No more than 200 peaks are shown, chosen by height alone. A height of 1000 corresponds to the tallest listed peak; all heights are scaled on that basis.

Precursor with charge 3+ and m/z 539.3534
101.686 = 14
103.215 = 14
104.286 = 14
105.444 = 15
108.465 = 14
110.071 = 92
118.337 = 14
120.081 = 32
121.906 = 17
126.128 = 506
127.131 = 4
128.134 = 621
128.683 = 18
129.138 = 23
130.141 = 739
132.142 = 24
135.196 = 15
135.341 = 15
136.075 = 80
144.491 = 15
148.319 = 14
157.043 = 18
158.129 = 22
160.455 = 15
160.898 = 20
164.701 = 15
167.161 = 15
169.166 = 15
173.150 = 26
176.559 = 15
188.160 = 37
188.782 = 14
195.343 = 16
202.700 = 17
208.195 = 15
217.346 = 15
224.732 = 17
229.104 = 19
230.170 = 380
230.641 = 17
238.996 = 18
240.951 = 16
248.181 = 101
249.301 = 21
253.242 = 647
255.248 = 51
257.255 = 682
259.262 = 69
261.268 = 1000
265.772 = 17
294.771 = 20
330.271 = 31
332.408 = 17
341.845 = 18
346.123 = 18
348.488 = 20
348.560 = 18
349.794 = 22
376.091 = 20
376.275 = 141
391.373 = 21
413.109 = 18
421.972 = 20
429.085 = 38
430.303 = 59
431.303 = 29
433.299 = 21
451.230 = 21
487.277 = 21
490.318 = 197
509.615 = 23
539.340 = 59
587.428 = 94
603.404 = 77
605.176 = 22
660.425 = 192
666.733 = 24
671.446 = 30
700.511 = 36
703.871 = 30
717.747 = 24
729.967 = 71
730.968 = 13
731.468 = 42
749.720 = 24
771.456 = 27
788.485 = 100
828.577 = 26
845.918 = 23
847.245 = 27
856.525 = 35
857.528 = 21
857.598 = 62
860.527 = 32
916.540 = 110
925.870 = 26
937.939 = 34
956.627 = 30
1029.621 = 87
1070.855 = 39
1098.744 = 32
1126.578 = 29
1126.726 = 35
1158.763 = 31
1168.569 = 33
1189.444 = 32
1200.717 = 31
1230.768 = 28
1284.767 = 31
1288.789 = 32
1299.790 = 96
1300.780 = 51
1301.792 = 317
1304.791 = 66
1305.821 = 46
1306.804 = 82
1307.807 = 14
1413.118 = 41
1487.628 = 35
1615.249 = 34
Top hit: (tmt)-K(tmt)IQQGLGGK(tmt) (confident)
Mods: a TMT 6/10/11-plex tag on the N-terminus, a TMT 6/10/11-plex tag on K1 and a TMT 6/10/11-plex tag on K9; Theoretical neutral mass: 1615.0390 Da; Matched intensity: 39%; Backbone bonds with an ion: 8 of 8; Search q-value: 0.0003; From protein: Long-chain-fatty-acid--CoA ligase (MGAL_10B018154, A0A8B6BMF4); Order not fixed by the main ion series: none
Ion assignments:
376.28  y1
433.30  y2
490.32  y3
603.40  y4
660.43  y5
788.49  y6
916.54  y7
1029.62  y8
587.43  b1
700.51  b2
828.58  b3
956.63  b4
1126.73  b6
771.46  y6-17
1098.74  a6
230.17  whole tag
126.13  tag reporter
127.13  tag reporter
128.13  tag reporter
129.14  tag reporter
130.14  tag reporter

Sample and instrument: Origin (species): Mytilus galloprovincialis. Experimental condition: run type: fraction series; material: gills; mixed conditions: control, solvent control (acetone) and TDCPP 10 µg/L at 7 and 28 days; extract: high pH reversed-phase peptide fraction; fraction: fraction 8. The digest was prepared with trypsin. Note that the instrument was LTQ Orbitrap Elite.